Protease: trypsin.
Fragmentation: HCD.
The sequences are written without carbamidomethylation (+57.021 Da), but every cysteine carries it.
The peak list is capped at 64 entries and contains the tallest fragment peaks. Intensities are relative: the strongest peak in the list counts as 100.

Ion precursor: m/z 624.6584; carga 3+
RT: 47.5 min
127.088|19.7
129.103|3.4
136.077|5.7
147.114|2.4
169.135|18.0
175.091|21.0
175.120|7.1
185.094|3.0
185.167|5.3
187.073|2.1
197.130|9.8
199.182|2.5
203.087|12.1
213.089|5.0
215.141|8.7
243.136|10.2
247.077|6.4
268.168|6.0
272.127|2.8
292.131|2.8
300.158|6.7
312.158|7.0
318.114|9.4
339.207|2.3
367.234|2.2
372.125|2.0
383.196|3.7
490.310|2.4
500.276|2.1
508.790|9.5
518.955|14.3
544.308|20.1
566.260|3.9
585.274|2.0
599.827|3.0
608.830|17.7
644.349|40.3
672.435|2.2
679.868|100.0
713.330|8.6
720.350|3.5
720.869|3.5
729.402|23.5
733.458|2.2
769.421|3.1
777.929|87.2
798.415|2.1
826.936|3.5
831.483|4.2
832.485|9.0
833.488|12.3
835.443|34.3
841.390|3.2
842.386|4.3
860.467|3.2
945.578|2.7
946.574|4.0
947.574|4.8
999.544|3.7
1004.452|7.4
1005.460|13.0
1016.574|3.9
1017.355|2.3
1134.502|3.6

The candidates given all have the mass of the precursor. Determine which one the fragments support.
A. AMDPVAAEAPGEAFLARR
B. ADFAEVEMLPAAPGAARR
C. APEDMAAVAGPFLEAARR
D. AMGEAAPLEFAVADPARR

A, sequence AMDPVAAEAPGEAFLARR.

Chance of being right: 99%
Labelled peaks: 169.135 int. PV-CO, 175.091 a2, 175.120 y1, 185.094 int. DP-CO, 187.073 int. GE, 197.130 int. PV, 203.087 b2, 213.089 int. DP, 247.077 int. MD, 268.168 int. PVA, 272.127 int. AAE, 312.158 int. DPV, 318.114 b3, 339.207 int. PVAA, 367.234 y6 2+, 383.196 int. DPVA, 500.276 y9-NH3 2+, 508.790 y9 2+, 518.955 y15 3+, 544.308 y10 2+, 585.274 b6, 599.827 y11-H2O 2+, 608.830 y11 2+, 644.349 y12 2+, 679.868 y13 2+, 729.402 y14 2+, 733.458 y6, 769.421 y15-NH3 2+, 777.929 y15 2+, 826.936 y16-NH3 2+, 835.443 y16 2+, 999.544 y9-NH3, 1016.574 y9